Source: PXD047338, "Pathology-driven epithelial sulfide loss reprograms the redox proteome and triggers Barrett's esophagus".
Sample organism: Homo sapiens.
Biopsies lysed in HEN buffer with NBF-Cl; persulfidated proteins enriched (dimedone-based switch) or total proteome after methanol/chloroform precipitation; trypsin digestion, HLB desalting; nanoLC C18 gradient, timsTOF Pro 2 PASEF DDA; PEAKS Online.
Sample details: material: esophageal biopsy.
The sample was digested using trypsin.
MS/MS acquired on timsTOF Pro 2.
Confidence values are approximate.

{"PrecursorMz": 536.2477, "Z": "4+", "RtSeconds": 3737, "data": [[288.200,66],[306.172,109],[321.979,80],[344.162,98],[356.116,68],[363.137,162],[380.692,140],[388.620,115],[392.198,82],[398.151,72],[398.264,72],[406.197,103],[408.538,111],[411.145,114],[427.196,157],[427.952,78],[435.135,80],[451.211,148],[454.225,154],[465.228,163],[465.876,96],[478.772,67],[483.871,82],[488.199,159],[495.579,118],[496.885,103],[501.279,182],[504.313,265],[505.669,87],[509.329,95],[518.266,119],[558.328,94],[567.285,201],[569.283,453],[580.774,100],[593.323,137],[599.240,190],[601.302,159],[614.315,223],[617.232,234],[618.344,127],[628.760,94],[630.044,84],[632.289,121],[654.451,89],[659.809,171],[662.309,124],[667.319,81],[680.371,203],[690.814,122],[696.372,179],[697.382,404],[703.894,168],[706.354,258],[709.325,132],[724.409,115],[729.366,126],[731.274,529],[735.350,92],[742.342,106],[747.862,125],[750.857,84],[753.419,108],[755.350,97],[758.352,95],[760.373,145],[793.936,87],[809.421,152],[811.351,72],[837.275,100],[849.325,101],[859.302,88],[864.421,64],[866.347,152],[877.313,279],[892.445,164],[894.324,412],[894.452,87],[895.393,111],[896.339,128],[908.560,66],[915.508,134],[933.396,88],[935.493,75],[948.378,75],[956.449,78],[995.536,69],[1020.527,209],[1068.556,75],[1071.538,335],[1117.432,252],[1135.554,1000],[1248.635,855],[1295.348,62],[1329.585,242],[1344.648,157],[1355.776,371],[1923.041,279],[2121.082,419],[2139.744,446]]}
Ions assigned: 760.373: y6, 380.692: y6^2, 454.225: y7^2 +F, 1020.527: y8 +L, 1135.554: y9 +D, 1248.635: y10 +L, 706.354: y11^2 +Y, 488.199: b4, 617.232: b5 +E, 731.274: b6 +N, 696.372: y6-CH4SO, 877.313: b7-NH3
Proposed peptide: KDDEENYLDLFSHKNM[Oxidation]K
Posterior probability: 99%
Other contenders: none
Mods: oxidation on M16; Molecular formula: C92H140N24O33S; Theoretical neutral mass: 2140.9735 Da; Error: -5.5 ppm; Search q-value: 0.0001; Order not shown by the fragments: K1-E4, S12-K17